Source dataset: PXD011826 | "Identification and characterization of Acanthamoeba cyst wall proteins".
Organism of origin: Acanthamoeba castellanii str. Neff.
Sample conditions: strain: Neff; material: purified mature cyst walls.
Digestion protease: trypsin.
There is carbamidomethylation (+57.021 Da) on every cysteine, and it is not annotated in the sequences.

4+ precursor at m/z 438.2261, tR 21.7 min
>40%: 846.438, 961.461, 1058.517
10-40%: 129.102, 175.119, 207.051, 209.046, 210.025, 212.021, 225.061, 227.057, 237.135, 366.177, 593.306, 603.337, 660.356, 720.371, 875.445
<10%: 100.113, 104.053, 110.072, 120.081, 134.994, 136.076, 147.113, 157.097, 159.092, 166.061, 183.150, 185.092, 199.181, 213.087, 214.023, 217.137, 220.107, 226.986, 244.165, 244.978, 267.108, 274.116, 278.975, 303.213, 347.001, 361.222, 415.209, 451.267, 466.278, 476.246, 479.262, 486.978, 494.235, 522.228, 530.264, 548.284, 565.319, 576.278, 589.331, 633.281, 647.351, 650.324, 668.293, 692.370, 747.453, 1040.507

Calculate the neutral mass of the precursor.
Applying (m/z − 1.00728) × 4 yields 1748.875 Da.

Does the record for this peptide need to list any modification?
No reportable modification.

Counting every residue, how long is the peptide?
Its length is 14 residues.

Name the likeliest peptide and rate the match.
VHEINVPDWGHYKR
Match probability: 99%
Also possible: none

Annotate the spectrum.
y1 at 175.119, y2 at 303.213, y3 at 466.278, y4 at 603.337, y5 at 660.356, y6 at 846.438, y7 at 961.461, y8 at 1058.517, b2 at 237.135, b3 at 366.177, b4 at 479.262, b5 at 593.306, b6 at 692.370, y6-NH3++ at 415.209, y8-H2O at 1040.507, b5-NH3 at 576.278, a4 at 451.267, precursor++ at 875.445, internal PD-CO at 185.092, internal PD at 213.087, internal HE at 267.108, internal HEIN at 494.235, imm(H) at 110.072, imm(Y) at 136.076, imm(W) at 159.092

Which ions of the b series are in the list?
b2, b3, b4, b5 and b6.